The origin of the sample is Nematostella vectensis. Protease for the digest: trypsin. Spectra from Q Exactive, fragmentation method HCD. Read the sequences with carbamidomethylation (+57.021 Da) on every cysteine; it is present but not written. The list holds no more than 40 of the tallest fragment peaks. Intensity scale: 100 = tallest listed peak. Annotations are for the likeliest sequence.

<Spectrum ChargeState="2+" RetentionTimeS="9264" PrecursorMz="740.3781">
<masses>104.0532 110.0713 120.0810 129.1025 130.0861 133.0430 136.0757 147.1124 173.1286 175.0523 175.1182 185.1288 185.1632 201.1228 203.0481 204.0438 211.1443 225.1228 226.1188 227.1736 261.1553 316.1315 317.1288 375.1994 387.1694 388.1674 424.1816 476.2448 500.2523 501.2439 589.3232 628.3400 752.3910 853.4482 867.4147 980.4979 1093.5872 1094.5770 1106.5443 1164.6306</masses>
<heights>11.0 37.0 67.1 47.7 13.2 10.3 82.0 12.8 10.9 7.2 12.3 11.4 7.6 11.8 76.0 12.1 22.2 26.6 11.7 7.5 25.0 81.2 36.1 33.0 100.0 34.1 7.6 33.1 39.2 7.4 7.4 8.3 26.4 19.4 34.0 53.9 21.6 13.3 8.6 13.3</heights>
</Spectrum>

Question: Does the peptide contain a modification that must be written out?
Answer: Yes - acetylation on the N-terminus.

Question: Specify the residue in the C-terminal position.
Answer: Residue: lysine (K).

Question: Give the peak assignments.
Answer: 387.1694: b3 | 136.0757: immonium Y | 316.1315: b2 | 203.0481: b1 | 980.4979: y8 | 129.1025: y1-H2O | 500.2523: b4 | 867.4147: y7 | 476.2448: y4 | 375.1994: y3 | 752.3910: y6 | 261.1553: y2 | 1093.5872: y9 | 1164.6306: y10 | 130.0861: y1-NH3 | 147.1124: y1 | 185.1288: internal LA | 133.0430: immonium C(cam) | 227.1736: internal LL | 589.3232: y5 | 175.0523: a1

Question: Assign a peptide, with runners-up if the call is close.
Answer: (+42.01)-CLALLDYLTNNK
Posterior probability: 90%

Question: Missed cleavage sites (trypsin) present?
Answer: None present.

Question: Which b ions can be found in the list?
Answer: b1, b2, b3 and b4.

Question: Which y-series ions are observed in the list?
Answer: y1, y2, y3, y4, y5, y6, y7, y8, y9 and y10.

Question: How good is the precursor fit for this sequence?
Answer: Since the calculated m/z is 740.3792, the error works out to -1.5 ppm.